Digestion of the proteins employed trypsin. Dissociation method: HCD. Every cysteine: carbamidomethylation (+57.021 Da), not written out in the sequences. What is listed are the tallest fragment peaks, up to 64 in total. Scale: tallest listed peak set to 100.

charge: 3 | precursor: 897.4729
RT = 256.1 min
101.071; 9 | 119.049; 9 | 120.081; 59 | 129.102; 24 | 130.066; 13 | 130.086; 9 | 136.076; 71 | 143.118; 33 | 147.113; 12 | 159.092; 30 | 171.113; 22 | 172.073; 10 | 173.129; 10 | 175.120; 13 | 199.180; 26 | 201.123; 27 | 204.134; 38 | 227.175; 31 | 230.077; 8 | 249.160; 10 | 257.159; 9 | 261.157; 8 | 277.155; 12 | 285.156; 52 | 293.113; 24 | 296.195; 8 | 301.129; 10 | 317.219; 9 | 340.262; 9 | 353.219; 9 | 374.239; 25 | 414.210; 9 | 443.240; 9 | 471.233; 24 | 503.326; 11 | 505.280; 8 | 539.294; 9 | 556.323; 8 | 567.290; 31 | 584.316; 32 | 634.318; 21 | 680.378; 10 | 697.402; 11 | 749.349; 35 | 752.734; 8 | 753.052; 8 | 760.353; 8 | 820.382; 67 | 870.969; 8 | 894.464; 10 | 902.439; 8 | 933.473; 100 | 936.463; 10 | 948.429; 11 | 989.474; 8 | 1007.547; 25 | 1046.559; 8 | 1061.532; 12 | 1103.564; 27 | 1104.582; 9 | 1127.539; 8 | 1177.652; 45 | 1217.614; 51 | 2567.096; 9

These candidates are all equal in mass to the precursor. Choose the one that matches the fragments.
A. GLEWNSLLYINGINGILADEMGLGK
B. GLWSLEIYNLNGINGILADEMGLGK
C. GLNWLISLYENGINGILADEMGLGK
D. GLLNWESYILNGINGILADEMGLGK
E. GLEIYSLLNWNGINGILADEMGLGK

C (GLNWLISLYENGINGILADEMGLGK).

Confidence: secure, 99%
Fragment assignments: 129.102: y(1)-18; 130.086: y(1)-17; 136.076: imm. Y; 143.118: a(2); 147.113: y(1); 159.092: imm. W; 171.113: b(2); 172.073: int NG; 173.129: int IS-28; 199.180: int LI-28; 201.123: int IS; 204.134: y(2); 227.175: int LI; 249.160: int LY-28; 257.159: a(3); 277.155: int LY; 285.156: b(3); 293.113: int YE; 301.129: int NW; 317.219: y(3); 374.239: y(4); 414.210: int LNW; 443.240: a(4); 471.233: b(4); 505.280: y(5); 556.323: a(5); 567.290: b(5)-17; 584.316: b(5); 634.318: y(6); 680.378: b(6)-17; 697.402: b(6); 749.349: y(7); 820.382: y(8); 933.473: y(9); 1046.559: y(10); 1103.564: y(11); 1217.614: y(12)